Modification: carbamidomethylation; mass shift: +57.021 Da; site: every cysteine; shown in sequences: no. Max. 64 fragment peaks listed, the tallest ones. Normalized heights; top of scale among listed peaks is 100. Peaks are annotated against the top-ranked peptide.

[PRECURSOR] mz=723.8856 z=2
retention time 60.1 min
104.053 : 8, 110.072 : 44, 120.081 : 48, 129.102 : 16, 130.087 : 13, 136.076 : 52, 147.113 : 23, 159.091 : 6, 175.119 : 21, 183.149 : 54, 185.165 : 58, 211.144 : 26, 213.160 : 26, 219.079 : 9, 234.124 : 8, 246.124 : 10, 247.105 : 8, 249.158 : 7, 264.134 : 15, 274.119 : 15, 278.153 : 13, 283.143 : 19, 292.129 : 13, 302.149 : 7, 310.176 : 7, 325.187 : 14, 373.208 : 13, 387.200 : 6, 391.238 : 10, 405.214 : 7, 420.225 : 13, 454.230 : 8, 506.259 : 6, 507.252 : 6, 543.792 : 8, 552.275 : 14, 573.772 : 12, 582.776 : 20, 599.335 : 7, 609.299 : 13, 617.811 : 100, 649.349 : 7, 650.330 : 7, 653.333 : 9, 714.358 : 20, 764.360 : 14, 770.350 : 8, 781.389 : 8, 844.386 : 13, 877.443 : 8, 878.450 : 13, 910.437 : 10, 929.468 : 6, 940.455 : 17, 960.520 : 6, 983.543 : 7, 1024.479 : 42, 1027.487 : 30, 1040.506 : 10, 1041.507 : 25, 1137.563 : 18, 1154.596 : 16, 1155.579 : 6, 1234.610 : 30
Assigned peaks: 104.05 immonium M | 120.08 immonium F | 129.10 y1-H2O | 130.09 y1-NH3 | 147.11 y1 | 183.15 internal PL-CO | 185.17 a2 | 211.14 internal PL | 213.16 b2 | 278.15 y2 | 325.19 internal PLN | 391.24 y3 | 454.23 internal PLNE | 506.26 y4 | 609.30 y10-NH3^2 | 617.81 y10^2 | 649.35 b6-NH3 | 653.33 y5 | 764.36 y6-NH3 | 781.39 y6 | 910.44 y7 | 1024.48 y8 | 1137.56 y9 | 1234.61 y10
Match: LVPLNEQFDIMK (very strong)
Mods: none
Formula: C66H107N15O19S
Monoisotopic mass: 1445.7588 Da
Precursor mass error: -1.5 ppm
Matched intensity: 52%
Backbone bonds with an ion: 10 of 11
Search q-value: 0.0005
Species: Psylliodes chrysocephalus
Stretches of unproven order: L1-V2

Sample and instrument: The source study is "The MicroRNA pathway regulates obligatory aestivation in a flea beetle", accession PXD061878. The analysed material came from Psylliodes chrysocephalus. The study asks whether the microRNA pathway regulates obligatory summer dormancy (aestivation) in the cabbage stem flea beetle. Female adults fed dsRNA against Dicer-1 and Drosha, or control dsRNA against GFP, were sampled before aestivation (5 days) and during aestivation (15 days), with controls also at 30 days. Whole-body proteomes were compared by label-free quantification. Sample details: material: whole body, adult females (pool of 4). The digestion used trypsin. Acquisition: HCD on Q Exactive.